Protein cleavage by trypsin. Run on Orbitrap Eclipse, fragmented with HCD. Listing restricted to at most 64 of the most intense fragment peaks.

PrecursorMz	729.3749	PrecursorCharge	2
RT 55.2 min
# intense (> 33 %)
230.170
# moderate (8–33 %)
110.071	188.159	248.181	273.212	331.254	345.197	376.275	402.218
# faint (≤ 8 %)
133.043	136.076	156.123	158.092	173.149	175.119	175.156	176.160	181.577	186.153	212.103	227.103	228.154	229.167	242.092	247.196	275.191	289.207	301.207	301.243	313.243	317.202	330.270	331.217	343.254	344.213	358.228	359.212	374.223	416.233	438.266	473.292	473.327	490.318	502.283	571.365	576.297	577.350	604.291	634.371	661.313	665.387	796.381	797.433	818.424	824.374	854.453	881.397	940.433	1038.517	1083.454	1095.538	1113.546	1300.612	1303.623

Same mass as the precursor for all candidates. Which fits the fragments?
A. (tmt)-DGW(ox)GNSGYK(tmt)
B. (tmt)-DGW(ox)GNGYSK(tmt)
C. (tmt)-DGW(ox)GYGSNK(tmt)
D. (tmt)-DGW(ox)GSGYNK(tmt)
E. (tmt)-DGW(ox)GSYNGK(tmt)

C. Matching b and y ions: 8 for A, 8 for B, 13 for C, 9 for D and 8 for E.

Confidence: probable
Fragment assignments: 136.08 imm Y | 230.17 intact tag | 317.20 a1 | 345.20 b1 | 374.22 a2 | 376.28 y1 | 402.22 b2 | 473.29 y2-17 | 490.32 y2 | 576.30 a3 | 577.35 y3 | 604.29 b3 | 634.37 y4 | 661.31 b4 | 796.38 a5 | 797.43 y5 | 824.37 b5 | 854.45 y6 | 881.40 b6 | 1038.52 y7-18 | 1095.54 y8-18 | 1113.55 y8